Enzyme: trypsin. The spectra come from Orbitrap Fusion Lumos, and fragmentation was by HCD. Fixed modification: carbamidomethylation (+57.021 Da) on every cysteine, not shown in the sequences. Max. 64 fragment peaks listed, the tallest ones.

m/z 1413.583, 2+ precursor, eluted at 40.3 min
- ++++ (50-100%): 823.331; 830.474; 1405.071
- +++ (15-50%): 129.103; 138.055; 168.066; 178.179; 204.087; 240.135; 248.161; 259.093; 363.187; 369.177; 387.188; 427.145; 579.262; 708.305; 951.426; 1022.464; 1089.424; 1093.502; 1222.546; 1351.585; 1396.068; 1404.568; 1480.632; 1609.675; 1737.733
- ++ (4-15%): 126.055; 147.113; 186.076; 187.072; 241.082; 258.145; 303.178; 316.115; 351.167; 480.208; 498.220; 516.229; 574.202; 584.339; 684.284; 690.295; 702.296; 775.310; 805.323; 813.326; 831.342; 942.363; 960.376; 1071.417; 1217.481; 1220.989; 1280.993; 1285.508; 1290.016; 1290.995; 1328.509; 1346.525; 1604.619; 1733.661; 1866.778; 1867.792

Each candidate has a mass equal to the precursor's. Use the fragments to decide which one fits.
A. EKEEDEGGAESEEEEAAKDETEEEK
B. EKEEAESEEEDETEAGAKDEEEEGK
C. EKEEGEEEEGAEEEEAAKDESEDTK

C, peptide EKEEGEEEEGAEEEEAAKDESEDTK.

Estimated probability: 99%
Interpreted peaks:
precursor-NH3++: 1405.07
y7: 823.33
y10: 1093.50
y2: 248.16
y8: 951.43
y6: 708.31
y5: 579.26
y9: 1022.46
y1-H2O: 129.10
precursor-H2O++: 1404.57
y16: 1737.73
y11: 1222.55
b2-H2O: 240.14
y12: 1351.59
b3-H2O: 369.18
y13: 1480.63
b3: 387.19
y3: 363.19
y14: 1609.68
b9: 1089.42
int. EE: 259.09
b4-H2O: 498.22
b4: 516.23
b7: 831.34
b12: 1346.53
int. EEG: 316.12
b8: 960.38
b9-H2O: 1071.42
int. EG: 187.07
b2: 258.15
y17 13C: 1867.79
int. EE-H2O: 241.08
b11: 1217.48
b12-H2O: 1328.51
y1: 147.11
y7-H2O: 805.32
b23-H2O++: 1280.99
b8-H2O: 942.36
b6-H2O: 684.28
b7-H2O: 813.33
b15: 1733.66
b14: 1604.62
b6: 702.30
y6-H2O: 690.30
y17: 1866.78